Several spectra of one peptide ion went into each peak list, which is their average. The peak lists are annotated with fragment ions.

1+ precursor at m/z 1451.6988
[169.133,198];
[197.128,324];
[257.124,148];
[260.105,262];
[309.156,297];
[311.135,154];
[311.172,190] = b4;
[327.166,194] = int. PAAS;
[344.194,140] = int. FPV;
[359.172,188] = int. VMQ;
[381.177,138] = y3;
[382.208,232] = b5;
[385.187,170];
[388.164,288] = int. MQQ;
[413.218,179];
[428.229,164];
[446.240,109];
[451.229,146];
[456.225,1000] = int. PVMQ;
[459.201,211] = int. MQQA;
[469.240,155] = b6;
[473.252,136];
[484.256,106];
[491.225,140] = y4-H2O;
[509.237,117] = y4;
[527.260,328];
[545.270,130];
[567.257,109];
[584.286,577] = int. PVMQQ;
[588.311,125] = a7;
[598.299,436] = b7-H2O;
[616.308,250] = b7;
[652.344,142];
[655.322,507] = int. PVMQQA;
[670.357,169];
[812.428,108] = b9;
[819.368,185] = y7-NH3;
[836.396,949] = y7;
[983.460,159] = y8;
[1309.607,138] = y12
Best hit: AAPAASFPVMQQAY
Probability: 0.99
Modified residues: none
Chemical formula: C66H98N16O19S
Monoisotopic mass: 1450.6915 Da
Matched intensity: 66%
Species: Escherichia coli
Order not fixed by the main ion series: P3-A4, P8-V9, Q12-Y14

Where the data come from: The sample was obtained from Escherichia coli. Fragmentation was carried out by HCD.